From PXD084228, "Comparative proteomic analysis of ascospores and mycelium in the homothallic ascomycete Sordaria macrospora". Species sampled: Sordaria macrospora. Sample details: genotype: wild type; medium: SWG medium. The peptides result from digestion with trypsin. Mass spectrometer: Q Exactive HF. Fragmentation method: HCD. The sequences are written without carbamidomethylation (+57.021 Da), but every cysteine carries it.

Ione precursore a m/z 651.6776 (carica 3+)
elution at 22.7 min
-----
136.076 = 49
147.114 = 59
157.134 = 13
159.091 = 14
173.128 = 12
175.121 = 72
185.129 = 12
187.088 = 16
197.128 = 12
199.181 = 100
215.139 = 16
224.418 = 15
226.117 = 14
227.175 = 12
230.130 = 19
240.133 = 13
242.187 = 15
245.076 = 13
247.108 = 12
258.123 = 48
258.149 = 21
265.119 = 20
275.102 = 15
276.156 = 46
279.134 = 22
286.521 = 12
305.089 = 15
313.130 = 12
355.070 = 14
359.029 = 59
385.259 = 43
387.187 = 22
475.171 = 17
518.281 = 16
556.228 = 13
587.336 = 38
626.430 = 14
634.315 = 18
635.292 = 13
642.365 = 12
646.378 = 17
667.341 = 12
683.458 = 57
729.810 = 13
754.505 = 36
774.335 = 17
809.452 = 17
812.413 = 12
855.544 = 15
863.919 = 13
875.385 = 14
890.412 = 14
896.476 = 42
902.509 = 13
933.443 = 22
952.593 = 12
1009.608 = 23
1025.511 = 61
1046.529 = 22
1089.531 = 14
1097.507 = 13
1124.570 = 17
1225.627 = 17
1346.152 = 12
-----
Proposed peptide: ILKDEETVESYKIEEK - secure, 99%
Chemical formula: C86H141N19O32; Theoretical neutral mass: 1951.9990 Da; Mass error: +6.1 ppm; Backbone bonds with an ion: 10 of 15; Source protein: UV excision repair protein RAD23 (SMACR_02013, A0A8S8ZUM0); Protein positions: 49-64; Precursor neutral mass: 1952.011 Da; Stretches of unproven order: K3-E6, I13-E14
Marked peaks: 136.076 [Imm-Y]; 147.114 [y1]; 199.181 [a2]; 227.175 [b2]; 258.149 [y2-H2O]; 276.156 [y2]; 387.187 [y3-H2O]; 518.281 [y4]; 646.378 [y5]; 809.452 [y6]; 812.413 [b7-NH3]; 863.919 [y14 2+]; 896.476 [y7]; 1025.511 [y8]; 1124.570 [y9]; 1225.627 [y10]